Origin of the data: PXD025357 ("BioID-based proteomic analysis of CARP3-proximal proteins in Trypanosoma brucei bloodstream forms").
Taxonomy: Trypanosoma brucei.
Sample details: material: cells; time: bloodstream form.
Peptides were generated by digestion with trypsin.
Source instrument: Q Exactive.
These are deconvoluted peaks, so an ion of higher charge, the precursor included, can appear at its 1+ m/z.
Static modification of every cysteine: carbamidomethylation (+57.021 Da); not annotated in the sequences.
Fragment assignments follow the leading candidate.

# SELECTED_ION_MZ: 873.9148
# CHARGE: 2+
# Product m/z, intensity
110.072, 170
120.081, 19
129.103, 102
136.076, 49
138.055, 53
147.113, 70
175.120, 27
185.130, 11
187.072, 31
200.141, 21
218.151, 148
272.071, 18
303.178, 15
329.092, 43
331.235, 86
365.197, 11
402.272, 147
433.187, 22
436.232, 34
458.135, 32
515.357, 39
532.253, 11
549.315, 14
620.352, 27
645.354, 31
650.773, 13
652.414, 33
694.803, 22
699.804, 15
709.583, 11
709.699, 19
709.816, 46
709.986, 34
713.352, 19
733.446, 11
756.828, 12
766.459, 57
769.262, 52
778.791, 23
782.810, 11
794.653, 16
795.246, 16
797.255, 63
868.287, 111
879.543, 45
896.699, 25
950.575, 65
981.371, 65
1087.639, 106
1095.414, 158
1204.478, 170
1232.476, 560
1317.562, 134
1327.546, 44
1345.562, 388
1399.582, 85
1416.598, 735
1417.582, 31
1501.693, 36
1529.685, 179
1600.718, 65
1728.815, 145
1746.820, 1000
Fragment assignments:
147.113: y1
218.151: y2
331.235: y3
402.272: y4
515.357: y5
652.414: y6
766.459: y7
879.543: y8
950.575: y9
1087.639: y10
645.354: y12 2+
272.071: b2
329.092: b3
458.135: b4
797.255: b7
868.287: b8
981.371: b9
1095.414: b10
1232.476: b11
1345.562: b12
1416.598: b13
1529.685: b14
1600.718: b15
129.103: y1-H2O
200.141: y2-H2O
1327.546: b12-H2O
1399.582: b13-NH3
699.804: b13-H2O 2+
756.828: b14-NH3 2+
769.262: a7
1204.478: a11
1317.562: a12
1501.693: a14
1746.820: parent
185.130: int AI
187.072: int GE
365.197: int INH
436.232: int HAIN
110.072: H immonium
Matches: {"CQ(-nh3)GESDHAINHLAIAK": "75%"}
Measured neutral mass: 1745.815 Da